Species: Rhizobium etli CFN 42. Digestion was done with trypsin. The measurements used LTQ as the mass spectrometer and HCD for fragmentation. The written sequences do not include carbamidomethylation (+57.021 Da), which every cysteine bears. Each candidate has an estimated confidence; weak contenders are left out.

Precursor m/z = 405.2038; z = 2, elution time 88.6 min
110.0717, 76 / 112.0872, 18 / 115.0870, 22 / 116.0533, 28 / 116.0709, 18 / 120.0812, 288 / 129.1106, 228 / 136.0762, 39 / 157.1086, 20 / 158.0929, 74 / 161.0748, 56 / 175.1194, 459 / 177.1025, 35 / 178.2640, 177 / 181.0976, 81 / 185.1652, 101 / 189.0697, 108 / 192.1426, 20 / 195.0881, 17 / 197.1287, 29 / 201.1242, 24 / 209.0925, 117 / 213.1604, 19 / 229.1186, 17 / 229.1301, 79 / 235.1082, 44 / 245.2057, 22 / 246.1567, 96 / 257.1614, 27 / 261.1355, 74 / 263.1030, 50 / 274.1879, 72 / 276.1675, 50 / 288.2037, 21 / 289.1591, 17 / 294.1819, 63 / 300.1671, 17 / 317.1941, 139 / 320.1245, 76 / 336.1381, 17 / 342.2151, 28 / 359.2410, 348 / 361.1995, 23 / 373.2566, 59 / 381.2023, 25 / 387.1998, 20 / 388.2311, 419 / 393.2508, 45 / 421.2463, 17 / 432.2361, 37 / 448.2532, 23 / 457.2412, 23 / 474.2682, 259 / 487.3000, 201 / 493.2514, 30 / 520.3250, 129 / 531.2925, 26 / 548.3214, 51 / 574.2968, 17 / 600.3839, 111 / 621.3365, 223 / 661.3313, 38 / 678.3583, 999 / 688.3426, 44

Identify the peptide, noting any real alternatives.
MGFDLAR (99%)

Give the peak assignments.
678.3583 is y6+ | 175.1194 is y1+ | 359.2410 is y3+ | 120.0812 is imm. F | 474.2682 is y4+ | 621.3365 is y5+ | 189.0697 is b2+ | 246.1567 is y2+ | 229.1301 is y2-NH3+ | 320.1245 is int(GFD) | 158.0929 is y1-NH3+ | 161.0748 is a2+ | 263.1030 is int(FD) | 235.1082 is int(FD-CO) | 661.3313 is y6-NH3+ | 342.2151 is y3-NH3+ | 201.1242 is int(DL-CO) | 457.2412 is y4-NH3+ | 157.1086 is y1-H2O+ | 112.0872 is imm. R-NH3 | 229.1186 is int(DL) | 336.1381 is b3+

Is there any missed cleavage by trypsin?
Count: 0.

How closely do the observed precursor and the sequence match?
A theoretical m/z of 405.2024 puts the error at +3.6 ppm.